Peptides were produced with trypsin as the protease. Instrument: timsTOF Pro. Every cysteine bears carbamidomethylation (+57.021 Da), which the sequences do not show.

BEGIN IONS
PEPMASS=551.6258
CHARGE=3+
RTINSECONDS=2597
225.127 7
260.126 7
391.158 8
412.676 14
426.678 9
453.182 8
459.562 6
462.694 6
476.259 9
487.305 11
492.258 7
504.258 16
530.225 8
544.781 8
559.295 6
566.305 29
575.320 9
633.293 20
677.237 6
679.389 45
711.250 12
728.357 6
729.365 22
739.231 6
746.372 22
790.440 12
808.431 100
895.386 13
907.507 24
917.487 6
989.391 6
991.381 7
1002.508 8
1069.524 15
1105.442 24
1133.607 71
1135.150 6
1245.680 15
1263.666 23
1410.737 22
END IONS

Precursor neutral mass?
Neutral mass: 1651.856 Da; formula: (m/z − 1.00728) × 3.

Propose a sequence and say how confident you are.
ELFENLVELGQHPK
ID confidence: confident, 99%

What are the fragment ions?
492.258 y(4)-NH3 | 566.305 y(5) | 633.293 b(5) | 679.389 y(6) | 728.357 b(6)-H2O | 746.372 b(6) | 808.431 y(7) | 907.507 y(8) | 1263.666 y(11) | 1410.737 y(12)

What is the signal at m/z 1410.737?
The signal at m/z 1410.737 corresponds to y(12), namely the last 12 residues (FENLVELGQHPK), charge 1+.